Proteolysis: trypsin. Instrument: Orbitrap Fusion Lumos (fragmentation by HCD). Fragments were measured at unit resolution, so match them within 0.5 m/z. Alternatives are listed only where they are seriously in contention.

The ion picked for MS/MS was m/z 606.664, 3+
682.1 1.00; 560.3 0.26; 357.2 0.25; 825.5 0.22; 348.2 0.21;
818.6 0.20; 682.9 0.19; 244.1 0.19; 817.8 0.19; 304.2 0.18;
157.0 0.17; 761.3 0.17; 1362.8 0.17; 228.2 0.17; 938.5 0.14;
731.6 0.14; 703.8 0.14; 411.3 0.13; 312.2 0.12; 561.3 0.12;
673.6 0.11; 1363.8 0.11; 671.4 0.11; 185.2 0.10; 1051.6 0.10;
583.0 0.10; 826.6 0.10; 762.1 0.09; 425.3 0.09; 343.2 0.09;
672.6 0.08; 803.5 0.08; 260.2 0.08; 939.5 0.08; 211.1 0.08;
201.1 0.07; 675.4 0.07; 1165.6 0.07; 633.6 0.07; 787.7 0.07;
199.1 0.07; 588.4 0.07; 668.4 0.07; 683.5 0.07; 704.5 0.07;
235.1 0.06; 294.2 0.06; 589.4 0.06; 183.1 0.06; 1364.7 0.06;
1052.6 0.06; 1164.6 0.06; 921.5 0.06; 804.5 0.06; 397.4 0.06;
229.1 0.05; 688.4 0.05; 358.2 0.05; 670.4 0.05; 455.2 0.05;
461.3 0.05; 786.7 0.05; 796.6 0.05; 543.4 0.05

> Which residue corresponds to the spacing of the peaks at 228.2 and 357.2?
That is a gap of 129.0, so it matches glutamate (E) (residue mass 129.0).

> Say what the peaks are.
211.1 = b2-17, 228.2 = b2, 348.2 = y3, 357.2 = b3, 358.2 = b3+i, 560.3 = y5, 561.3 = y5+i, 583.0 = y10^2, 633.6 = y11^2, 670.4 = y6-18, 671.4 = y6-17, 682.1 = y12^2, 688.4 = y6, 731.6 = y13^2, 825.5 = y7, 826.6 = y7+i, 921.5 = y8-17, 938.5 = y8, 939.5 = y8+i, 1051.6 = y9, 1052.6 = y9+i, 1164.6 = y10, 1362.8 = y12, 1363.8 = y12+i

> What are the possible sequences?
INEVPTLLLHQPDNSK (confidence 99%)

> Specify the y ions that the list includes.
y3, y5, y6, y7, y8, y9, y10, y11, y12 and y13.

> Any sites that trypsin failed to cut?
Missed cleavages: none.